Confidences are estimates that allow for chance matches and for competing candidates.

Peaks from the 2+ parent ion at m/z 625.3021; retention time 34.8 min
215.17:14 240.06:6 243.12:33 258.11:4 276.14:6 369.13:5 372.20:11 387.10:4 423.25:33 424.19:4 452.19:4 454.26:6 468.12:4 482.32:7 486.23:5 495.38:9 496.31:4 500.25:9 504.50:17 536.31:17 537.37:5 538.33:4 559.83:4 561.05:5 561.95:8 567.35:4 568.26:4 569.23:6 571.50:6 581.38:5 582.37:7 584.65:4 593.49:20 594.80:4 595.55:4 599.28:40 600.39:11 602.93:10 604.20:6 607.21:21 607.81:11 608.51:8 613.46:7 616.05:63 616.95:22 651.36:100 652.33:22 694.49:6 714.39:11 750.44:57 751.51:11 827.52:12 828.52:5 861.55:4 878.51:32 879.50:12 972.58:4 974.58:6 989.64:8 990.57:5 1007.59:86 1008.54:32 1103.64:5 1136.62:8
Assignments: {"276.14": "y(2)", "423.25": "y(3)", "536.31": "y(4)", "651.36": "y(5)", "750.44": "y(6)", "878.51": "y(7)", "1007.59": "y(8)", "504.50": "y(8) 2+", "1136.62": "y(9)", "243.12": "b(2)", "372.20": "b(3)", "500.25": "b(4)", "599.28": "b(5)", "714.39": "b(6)", "827.52": "b(7)", "974.58": "b(8)", "1103.64": "b(9)", "258.11": "y(2)-H2O", "861.55": "y(7)-NH3", "495.38": "y(8)-H2O 2+", "482.32": "b(4)-H2O", "581.38": "b(5)-H2O", "582.37": "b(5)-NH3", "215.17": "a(2)", "616.05": "prec-H2O 2+", "424.19": "y(3) 13C", "537.37": "y(4) 13C", "600.39": "b(5) 13C", "652.33": "y(5) 13C", "751.51": "y(6) 13C", "828.52": "b(7) 13C", "879.50": "y(7) 13C", "1008.54": "y(8) 13C"}
Hits:
* IEEQVDIM[Oxidation]EK	99%
Formula: C52H88N12O21S
Precursor mass error: -0.9 ppm
Share of listed intensity explained: 76%
Bond coverage: 9 of 9
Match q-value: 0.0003
Precursor neutral mass: 1248.590 Da

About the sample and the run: Species: Clostridioides difficile 050-P50-2011. Recorded for this sample: material: cells (cytoplasmic proteome); genotype: wild type; treatment: high iron; dose: 15 µM iron; time: exponential growth phase; medium: Clostridium difficile minimal medium (CDMM). enzyme=trypsin. Note that the data were acquired on LTQ Orbitrap Elite with CID fragmentation. The fragment scans are low resolution (about ±0.5 m/z).